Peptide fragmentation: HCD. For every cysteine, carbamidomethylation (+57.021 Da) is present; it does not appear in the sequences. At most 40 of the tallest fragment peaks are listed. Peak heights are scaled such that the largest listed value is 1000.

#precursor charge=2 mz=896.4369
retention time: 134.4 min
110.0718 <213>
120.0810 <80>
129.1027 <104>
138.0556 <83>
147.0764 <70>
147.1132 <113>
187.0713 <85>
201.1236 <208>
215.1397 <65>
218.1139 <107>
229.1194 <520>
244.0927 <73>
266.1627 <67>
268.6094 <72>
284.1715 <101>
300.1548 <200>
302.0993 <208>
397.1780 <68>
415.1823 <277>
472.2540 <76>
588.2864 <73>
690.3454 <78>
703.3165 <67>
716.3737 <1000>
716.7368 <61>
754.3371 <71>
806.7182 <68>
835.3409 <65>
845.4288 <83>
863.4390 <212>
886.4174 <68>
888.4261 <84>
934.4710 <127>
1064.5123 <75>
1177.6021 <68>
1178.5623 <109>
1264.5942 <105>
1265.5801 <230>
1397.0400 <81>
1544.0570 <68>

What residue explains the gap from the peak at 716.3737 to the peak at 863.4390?
Gap 147.0653: phenylalanine (F), residue mass 147.0684.

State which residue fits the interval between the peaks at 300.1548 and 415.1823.
Observed difference: 115.0275. Matching residue: aspartate (D). Residue mass: 115.0269.

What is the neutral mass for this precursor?
Multiplying (m/z − 1.00728) by 2 gives a neutral mass of 1790.859 Da.

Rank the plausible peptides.
LDADLSNEAFPFSTHK
Confidence: 99%
Other candidates: none found

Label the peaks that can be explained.
H immonium: 110.07
F immonium: 120.08
y1-H2O: 129.10
y1: 147.11
internal-DA: 187.07
a2: 201.12
b2: 229.12
internal-NE: 244.09
y2-H2O: 266.16
y2: 284.17
b3: 300.15
internal-DAD: 302.10
b4: 415.18
y4: 472.25
y6: 716.37
y7-H2O: 845.43
y7: 863.44
y8: 934.47
y11: 1264.59

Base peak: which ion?
The annotation at m/z 716.3737 is y6, which stands for the last 6 residues (PFSTHK), charge 1+.

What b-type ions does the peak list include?
b2, b3 and b4.

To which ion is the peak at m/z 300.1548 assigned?
m/z 300.1548 is b3: the first 3 residues (LDA), charge 1+.

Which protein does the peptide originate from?
Sarcosine dehydrogenase, mitochondrial (SARDH, Q9UL12), residues 698 to 713.